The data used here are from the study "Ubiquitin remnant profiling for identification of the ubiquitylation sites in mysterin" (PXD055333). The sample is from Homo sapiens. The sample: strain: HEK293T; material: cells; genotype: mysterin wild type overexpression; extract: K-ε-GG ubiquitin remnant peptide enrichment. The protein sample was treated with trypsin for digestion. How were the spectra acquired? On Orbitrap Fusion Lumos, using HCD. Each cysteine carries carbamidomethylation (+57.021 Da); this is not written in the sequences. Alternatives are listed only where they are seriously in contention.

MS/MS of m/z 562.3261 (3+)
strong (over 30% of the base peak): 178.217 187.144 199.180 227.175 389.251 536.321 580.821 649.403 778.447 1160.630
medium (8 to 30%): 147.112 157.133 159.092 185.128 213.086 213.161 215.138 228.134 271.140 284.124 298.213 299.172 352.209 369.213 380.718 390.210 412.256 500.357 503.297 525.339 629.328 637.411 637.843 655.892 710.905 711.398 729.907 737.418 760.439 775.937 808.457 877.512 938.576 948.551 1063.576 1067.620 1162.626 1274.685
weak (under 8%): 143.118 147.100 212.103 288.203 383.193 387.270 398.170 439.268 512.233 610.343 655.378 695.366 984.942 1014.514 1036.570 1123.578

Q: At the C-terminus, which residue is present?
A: Lysine, K.

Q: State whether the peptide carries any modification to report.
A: Yes, the following: a diglycine remnant of ubiquitin on K13.

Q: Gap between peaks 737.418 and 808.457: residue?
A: That is a gap of 71.039, so it matches alanine (A) (residue mass 71.037).

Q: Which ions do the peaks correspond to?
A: y1 +K = 147.112, y2 +K(+114.04) = 389.251, y3 +F = 536.321, y4 +L = 649.403, y5 +E = 778.447, y6 +V = 877.512, y6++ = 439.268, y7 +A = 948.551, y8 +D = 1063.576, y9 +P = 1160.630, y9++ = 580.821, y10 +N = 1274.685, y10++ = 637.843, y12++ +AL = 729.907, b2 +LL = 227.175, b3 +A = 298.213, b5 +LN = 525.339, b7 +PD = 737.418, b8 +A = 808.457, b10 +VE = 1036.570, y5-H2O = 760.439, y5-H2O++ = 380.718, y10-NH3++ = 629.328, a2 = 199.180, int. LA-CO = 157.133, int. LA = 185.128, int. NP = 212.103, int. PD = 213.086, int. LN = 228.134, int. PDA = 284.124, int. ALN = 299.172, int. PDAV = 383.193, int. NPDA = 398.170, int. LALN = 412.256, int. LFK(+114.04) = 503.297, int. PDAVE = 512.233

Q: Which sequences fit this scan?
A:
#1 LLALNPDAVELFK(+114.04)K	firm, 98%

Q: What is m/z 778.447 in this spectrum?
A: m/z: 778.447 | Ion: y5 | Description: the last 5 residues (ELFKK), charge 1+

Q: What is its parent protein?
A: Ubiquitin-associated domain-containing protein 1 (UBAC1, Q9BSL1), residues 166 to 179.

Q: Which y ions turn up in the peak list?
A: y1, y2, y3, y4, y5, y6, y7, y8, y9, y10 and y12.

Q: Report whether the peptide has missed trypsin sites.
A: None were missed.